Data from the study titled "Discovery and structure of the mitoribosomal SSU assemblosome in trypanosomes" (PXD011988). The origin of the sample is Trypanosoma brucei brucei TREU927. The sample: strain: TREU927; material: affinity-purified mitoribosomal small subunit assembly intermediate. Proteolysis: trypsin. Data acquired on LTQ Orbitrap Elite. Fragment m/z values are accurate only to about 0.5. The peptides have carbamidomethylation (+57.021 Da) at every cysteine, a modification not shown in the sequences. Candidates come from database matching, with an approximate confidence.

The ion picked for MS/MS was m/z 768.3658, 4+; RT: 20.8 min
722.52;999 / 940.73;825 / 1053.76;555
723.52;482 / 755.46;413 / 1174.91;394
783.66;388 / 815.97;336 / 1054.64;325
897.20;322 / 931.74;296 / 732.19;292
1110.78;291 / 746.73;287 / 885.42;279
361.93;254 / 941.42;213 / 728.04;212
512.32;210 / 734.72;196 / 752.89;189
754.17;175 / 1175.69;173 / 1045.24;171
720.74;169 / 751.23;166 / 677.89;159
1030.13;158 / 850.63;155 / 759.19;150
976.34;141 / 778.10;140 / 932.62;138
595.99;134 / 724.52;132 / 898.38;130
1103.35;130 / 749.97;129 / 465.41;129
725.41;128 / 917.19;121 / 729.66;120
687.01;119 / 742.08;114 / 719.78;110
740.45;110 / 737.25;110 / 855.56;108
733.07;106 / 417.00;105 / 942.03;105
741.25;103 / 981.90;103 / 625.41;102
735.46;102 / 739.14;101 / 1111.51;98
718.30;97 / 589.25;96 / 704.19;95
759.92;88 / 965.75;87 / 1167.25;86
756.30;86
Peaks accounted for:
m/z 722.52: y6
m/z 940.73: b18 2+
m/z 1053.76: b20 2+
m/z 723.52: y6 iso1
m/z 1174.91: b22 2+
m/z 783.66: b22 3+
m/z 897.20: b17 2+
m/z 1110.78: b21 2+
m/z 361.93: y6 2+
m/z 512.32: y4
m/z 677.89: b14 2+
m/z 850.63: y7
m/z 595.99: y10 2+
m/z 742.08: b15 2+
m/z 855.56: b10
m/z 625.41: y5
m/z 1111.51: b12
m/z 718.30: b9
m/z 589.25: b8
Possible identities:
- GSGGGTTAEHKQQDQFYSPENQPISLHR at M+1: 55%
- GSGGGTTAEHKQQDQ(+0.98)FYSPENQPISLHR: 15%
- GSGGGTTAEHKQQ(+0.98)DQFYSPENQPISLHR: 5%
- GSGGGTTAEHKQ(+0.98)QDQFYSPENQPISLHR: 5%
- other: 20%
Protein: Mitochondrial ribosomal protein S18 (Tb10.6k15.3900, Q38AS2) | Protein's organism: Trypanosoma brucei